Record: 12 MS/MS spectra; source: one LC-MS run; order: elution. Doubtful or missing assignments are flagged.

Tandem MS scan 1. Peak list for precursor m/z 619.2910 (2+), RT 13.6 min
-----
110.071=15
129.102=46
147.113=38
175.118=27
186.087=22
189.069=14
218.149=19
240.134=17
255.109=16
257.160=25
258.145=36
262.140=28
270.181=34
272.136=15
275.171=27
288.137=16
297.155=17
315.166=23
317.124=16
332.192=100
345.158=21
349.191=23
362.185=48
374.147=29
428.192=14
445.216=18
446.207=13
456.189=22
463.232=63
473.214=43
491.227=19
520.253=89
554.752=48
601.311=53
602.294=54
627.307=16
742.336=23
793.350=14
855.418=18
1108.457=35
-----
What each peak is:
- 147.113: y1
- 262.140: y2
- 627.307: y5
- 742.336: y6
- 855.418: y7
- 255.109: b2
- 129.102: y1-H2O
- 110.071: immonium H
Likeliest peptide: [Delta:H(2)C(2)]-NNQIDHIDDK
Probability: 40%
Other candidates: something else (confidence 60%)

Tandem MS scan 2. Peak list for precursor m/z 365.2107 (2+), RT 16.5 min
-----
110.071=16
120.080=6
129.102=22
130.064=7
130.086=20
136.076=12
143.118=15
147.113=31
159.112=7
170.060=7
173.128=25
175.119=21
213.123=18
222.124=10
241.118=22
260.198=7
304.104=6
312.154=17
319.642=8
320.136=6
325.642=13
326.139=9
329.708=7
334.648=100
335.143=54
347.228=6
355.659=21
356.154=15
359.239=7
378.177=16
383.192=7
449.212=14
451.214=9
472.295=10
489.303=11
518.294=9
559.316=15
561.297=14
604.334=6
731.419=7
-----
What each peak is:
- 147.113: y1
- 260.198: y2
- 347.228: y3
- 489.303: y5
- 604.334: y6
- 241.118: b2
- 312.154: b3
- 383.192: b4
- 129.102: y1-H2O
- 130.086: y1-NH3
- 213.123: a2
Likeliest peptide: [Delta:H(2)C(2)]-VDAASLK
Probability: 90%
Other candidates: none found
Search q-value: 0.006
Protein: Decorin (DCN, P21793)

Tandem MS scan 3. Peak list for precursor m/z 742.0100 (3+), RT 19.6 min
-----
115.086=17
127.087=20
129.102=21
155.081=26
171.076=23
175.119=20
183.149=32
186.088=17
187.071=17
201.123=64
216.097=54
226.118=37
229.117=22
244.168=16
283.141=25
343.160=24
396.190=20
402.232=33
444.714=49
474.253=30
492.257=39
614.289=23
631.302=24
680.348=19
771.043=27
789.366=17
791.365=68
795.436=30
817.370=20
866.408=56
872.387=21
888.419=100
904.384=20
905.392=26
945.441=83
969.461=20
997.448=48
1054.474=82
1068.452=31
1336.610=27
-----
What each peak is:
- 175.119: y1
- 492.257: y4
- 791.365: y7
- 396.190: y7++
- 888.419: y8
- 444.714: y8++
- 945.441: y9
- 614.289: y12++
- 872.387: y17++
- 680.348: b7
- 866.408: b9
- 997.448: b10
- 1054.474: b11
- 1336.610: b14
- 969.461: a10
- 127.087: int GP-CO
- 155.081: int GP
- 171.076: int P[Oxidation]G
- 186.088: int QG
- 187.071: int GE
- 226.118: int PQ
- 283.141: int GPQ
Likeliest peptide: RGPP[Oxidation]GAQGEMGPQGPP[Oxidation]GEP[Oxidation]GFR
Probability: 35%
Other candidates: something else (confidence 65%)

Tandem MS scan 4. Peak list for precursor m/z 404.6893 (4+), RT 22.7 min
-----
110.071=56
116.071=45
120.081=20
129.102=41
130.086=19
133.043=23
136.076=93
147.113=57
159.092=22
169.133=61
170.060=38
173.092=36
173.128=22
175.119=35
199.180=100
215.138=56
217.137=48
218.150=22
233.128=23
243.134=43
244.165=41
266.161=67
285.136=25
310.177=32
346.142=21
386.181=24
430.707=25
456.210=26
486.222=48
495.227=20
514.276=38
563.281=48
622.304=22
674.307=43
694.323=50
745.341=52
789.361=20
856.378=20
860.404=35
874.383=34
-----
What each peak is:
- 147.113: y1
- 310.177: y2
- 456.210: b8++
- 129.102: y1-H2O
- 130.086: y1-NH3
- 233.128: a2
- 386.181: int TFH
- 110.071: immonium H
- 120.081: immonium F
- 136.076: immonium Y
Likeliest peptide: PYTFHAHGMTYYK
Probability: 70%
Other candidates: something else (confidence 30%)

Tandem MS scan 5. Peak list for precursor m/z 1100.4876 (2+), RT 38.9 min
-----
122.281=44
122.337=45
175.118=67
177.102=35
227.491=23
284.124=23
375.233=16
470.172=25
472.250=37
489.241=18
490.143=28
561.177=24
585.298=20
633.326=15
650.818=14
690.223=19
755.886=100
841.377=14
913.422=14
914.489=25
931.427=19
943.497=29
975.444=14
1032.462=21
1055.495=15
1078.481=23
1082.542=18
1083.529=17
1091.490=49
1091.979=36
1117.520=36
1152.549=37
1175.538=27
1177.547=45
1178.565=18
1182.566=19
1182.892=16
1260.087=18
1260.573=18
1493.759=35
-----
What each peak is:
- 175.118: y1
- 375.233: y3
- 633.326: y5
- 943.497: y8
- 585.298: y10++
- 650.818: y11++
- 755.886: y13++
- 490.143: b4
- 561.177: b5
- 690.223: b6
- 1055.495: y9-NH3
- 1152.549: y10-NH3
- 1493.759: y13-NH3
- 1091.490: precursor-H2O++
- 1091.979: precursor-NH3++
- 284.124: int EPG
Likeliest peptide: C[Pyro-carbamidomethyl]SVC[Carbamidomethyl]AEPIMPEPGREETVR
Probability: 70%
Other candidates: something else (confidence 30%)

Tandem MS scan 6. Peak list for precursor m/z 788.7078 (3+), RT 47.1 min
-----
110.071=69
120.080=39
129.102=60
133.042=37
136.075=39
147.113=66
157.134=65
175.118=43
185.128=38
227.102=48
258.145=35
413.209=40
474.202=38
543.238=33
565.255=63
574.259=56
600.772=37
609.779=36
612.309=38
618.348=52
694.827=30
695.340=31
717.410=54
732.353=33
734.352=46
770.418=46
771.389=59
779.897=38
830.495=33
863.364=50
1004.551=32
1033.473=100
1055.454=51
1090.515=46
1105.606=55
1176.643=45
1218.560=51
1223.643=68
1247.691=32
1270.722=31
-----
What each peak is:
- 147.113: y1
- 413.209: y3
- 863.364: y7
- 1033.473: y9
- 1090.515: y19++
- 185.128: b2
- 474.202: b8++
- 574.259: b10++
- 1218.560: b11
- 609.779: b11++
- 694.827: b13++
- 779.897: b15++
- 129.102: y1-H2O
- 258.145: y2-H2O
- 565.255: b10-H2O++
- 600.772: b11-H2O++
- 157.134: a2
- 110.071: immonium H
- 120.080: immonium F
- 133.042: immonium C(cam)
Likeliest peptide: ALC[Carbamidomethyl]NHEVTVTAIGIGDMFHEK with a sodium ion in place of a proton (+21.982 Da) (unlocalised)
Probability: 90%
Other candidates: none found
Protein: Collagen alpha-2(VI) chain (COL6A2, A0AAA9TXG2)

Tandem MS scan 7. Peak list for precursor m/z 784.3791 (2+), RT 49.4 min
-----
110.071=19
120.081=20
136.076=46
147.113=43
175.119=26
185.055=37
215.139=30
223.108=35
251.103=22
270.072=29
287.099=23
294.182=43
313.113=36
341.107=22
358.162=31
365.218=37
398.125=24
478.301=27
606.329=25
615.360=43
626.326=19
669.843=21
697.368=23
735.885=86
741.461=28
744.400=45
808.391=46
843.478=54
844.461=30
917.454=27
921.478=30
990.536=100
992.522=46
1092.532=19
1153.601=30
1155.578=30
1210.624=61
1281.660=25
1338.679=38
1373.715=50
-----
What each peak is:
- 147.113: y1
- 294.182: y2
- 365.218: y3
- 478.301: y4
- 615.360: y5
- 744.400: y6
- 843.478: y7
- 990.536: y8
- 1153.601: y9
- 1210.624: y10
- 1281.660: y11
- 1338.679: y12
- 669.843: y12++
- 287.099: b3
- 270.072: b3-NH3
- 341.107: b4-NH3
- 398.125: b5-NH3
- 110.071: immonium H
- 120.081: immonium F
- 136.076: immonium Y
Likeliest peptide: NN[Deamidated]GAGYFVEHLAFK
Probability: 98%
Other candidates: none found
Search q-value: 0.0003
Protein: Cytochrome b-c1 complex subunit 1, mitochondrial (UQCRC1, P31800)

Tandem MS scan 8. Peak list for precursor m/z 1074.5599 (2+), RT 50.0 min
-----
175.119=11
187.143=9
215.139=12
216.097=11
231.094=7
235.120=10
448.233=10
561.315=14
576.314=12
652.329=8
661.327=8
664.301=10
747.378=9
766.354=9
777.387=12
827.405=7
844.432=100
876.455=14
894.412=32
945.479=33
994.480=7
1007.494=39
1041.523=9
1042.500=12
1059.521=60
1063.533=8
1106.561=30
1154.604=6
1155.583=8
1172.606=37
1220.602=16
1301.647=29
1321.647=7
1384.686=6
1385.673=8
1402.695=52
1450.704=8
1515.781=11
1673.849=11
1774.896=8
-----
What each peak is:
- 1063.533: y9
- 215.139: b2
- 1774.896: b16
- 187.143: a2
Likeliest peptide: TILSNQTVDIPENVDINLK + a sodium ion in place of a proton (+21.982 Da) (site open)
Probability: 35%
Other candidates: RC[Carbamidomethyl]FTIESLVAKDSPLPASR via the M+1 peak (confidence 20%); something else (confidence 45%)
The evidence is split between these peptides.

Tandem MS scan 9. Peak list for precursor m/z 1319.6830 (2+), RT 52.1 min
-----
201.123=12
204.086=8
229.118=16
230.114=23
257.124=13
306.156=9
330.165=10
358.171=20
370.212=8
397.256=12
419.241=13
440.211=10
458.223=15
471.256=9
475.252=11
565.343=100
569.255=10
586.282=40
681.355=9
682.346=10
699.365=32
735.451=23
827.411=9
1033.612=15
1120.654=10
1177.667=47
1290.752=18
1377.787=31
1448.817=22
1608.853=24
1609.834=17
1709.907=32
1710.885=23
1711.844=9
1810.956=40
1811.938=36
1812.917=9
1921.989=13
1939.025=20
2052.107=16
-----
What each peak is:
- 397.256: y3
- 565.343: y5
- 735.451: y7
- 1033.612: y10
- 1120.654: y11
- 1177.667: y12
- 1290.752: y13
- 1377.787: y14
- 1448.817: y15
- 1608.853: y16
- 1709.907: y17
- 1810.956: y18
- 1939.025: y19
- 2052.107: y20
- 229.118: b2
- 330.165: b3
- 458.223: b4
- 586.282: b5
- 699.365: b6
- 1921.989: y19-NH3
- 440.211: b4-H2O
- 569.255: b5-NH3
- 681.355: b6-H2O
- 682.346: b6-NH3
- 201.123: a2
- 230.114: int TQ
- 257.124: int QQ
- 306.156: int PAH
- 358.171: int TQQ
- 419.241: int LPAH
- 471.256: int ITQQ
Likeliest peptide: DITQQLQTTC[Carbamidomethyl]ASLGSGLQGLPAHIK via the M+1 peak
Probability: 99%
Other candidates: none found
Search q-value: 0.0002
Protein: Perilipin (PLIN3, Q3SX32)

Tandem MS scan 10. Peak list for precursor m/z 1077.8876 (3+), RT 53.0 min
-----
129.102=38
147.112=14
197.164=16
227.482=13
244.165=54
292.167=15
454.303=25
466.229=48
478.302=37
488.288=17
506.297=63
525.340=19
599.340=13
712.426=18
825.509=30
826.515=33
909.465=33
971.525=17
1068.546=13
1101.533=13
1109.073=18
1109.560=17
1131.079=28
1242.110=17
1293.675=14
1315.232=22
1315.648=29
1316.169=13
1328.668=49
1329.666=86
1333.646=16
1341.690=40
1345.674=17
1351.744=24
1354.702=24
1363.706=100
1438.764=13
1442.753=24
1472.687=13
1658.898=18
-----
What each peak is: none made
Likeliest peptide: none found

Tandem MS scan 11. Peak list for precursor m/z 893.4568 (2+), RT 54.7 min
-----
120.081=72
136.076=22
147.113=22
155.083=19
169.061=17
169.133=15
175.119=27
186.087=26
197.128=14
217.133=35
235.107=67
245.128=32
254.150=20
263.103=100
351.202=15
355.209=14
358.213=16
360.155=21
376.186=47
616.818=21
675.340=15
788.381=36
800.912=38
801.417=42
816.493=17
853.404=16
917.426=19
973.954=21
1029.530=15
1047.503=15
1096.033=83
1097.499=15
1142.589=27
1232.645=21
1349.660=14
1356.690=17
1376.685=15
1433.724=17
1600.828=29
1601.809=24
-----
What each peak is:
- 147.113: y1
- 351.202: y3
- 1029.530: y9
- 1142.589: y10
- 1356.690: y12
- 1600.828: y14
- 800.912: y14++
- 186.087: b2
- 169.061: b2-NH3
- 360.155: int PFD
- 120.081: immonium F
- 801.417: y14++ iso1
Likeliest peptide: GQPFDVLLIATEEGFK and a sodium ion in place of a proton (+21.982 Da), position not fixed by the fragments
Probability: 40%
Other candidates: something else (confidence 60%)

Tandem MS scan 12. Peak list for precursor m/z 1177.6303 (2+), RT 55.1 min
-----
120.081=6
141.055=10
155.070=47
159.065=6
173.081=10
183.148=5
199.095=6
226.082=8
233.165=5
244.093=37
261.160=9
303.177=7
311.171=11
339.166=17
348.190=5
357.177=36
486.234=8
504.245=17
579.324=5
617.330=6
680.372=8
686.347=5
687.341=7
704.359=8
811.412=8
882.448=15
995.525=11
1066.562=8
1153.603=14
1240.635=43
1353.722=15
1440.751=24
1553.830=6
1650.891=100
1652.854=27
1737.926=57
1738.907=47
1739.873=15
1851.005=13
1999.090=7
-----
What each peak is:
- 303.177: y3
- 579.324: y5
- 680.372: y6
- 811.412: y7
- 882.448: y8
- 995.525: y9
- 1066.562: y10
- 1153.603: y11
- 1240.635: y12
- 1353.722: y13
- 1440.751: y14
- 1553.830: y15
- 1650.891: y16
- 1737.926: y17
- 1851.005: y18
- 244.093: b2
- 357.177: b3
- 504.245: b4
- 617.330: b5
- 704.359: b6
- 226.082: b2-H2O
- 339.166: b3-H2O
- 486.234: b4-H2O
- 686.347: b6-H2O
- 233.165: int IF-CO
- 261.160: int IF
- 348.190: int FLS
- 120.081: immonium F
Likeliest peptide: ENIFLSPLSISSALAMTYLGAR
Probability: 75%
Other candidates: something else (confidence 25%)

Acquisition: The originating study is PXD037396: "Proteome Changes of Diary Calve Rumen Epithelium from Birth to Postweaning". The specimen is from Bos taurus. Conditions of this sample: strain: Holstein; material: rumen epithelium. Enzyme: trypsin. The fragmentation method was HCD, and the measurements were made on Q Exactive HF.